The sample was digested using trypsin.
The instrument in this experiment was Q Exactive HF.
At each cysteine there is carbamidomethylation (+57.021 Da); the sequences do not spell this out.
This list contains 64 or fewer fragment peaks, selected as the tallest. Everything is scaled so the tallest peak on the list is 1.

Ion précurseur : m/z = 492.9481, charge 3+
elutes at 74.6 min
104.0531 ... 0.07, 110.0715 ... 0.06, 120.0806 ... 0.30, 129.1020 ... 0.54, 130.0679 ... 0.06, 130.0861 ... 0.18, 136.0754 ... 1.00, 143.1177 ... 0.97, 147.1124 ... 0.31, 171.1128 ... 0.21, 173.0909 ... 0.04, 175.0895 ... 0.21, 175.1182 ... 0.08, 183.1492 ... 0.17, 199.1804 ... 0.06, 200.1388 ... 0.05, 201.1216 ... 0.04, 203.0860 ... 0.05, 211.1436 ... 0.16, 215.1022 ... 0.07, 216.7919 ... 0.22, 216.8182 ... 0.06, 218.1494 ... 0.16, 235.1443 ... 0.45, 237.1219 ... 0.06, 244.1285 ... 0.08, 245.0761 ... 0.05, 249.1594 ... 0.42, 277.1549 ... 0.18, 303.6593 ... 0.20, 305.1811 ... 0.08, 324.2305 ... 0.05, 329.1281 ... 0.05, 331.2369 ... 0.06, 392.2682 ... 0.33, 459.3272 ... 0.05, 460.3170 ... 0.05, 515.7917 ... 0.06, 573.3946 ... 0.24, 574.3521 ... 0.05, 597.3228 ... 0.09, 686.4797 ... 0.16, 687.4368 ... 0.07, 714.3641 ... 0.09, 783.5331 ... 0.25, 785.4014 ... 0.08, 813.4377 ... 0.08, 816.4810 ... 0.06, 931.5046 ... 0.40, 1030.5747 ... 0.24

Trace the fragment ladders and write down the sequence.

The 3+ precursor ion, m/z 492.9481, has neutral mass 1475.822 Da.

y ladder, starting at 19.018 for water plus a proton, read from the C-terminus:
y1 147.1124: +128.0946 = K
y2 218.1494: +71.0370 = A
y3 331.2369: +113.0875 = L/I
y4 459.3272: +128.0903 = K
y5 574.3521: +115.0249 = D
y6 687.4368: +113.0847 = L/I
y7 816.4810: +129.0442 = E
y8 931.5046: +115.0236 = D
y9 1030.5747: +99.0701 = V
Delta (MH+ - last y): 446.26 = a stretch that the mass alone does not identify

From these steps alone: <446.26>VDELDKLAK. Any L could be I.

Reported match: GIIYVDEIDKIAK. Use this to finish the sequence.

- GIIY: calculated 446.253, observed 446.26
The whole peptide comes to 1475.824 Da, against 1475.822 measured.

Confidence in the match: confident
Interpreted peaks: 147.1124 [y1]; 218.1494 [y2]; 331.2369 [y3]; 459.3272 [y4]; 574.3521 [y5]; 687.4368 [y6]; 816.4810 [y7]; 931.5046 [y8]; 1030.5747 [y9]; 515.7917 [y9(2+)]; 597.3228 [y10(2+)]; 171.1128 [b2]; 129.1020 [y1-H2O]; 130.0861 [y1-NH3]; 200.1388 [y2-H2O]; 201.1216 [y2-NH3]; 143.1177 [a2]; 215.1022 [int VD]; 244.1285 [int DK]; 245.0761 [int DE]; 249.1594 [int IY-CO]; 277.1549 [int IY]; 136.0754 [immonium Y]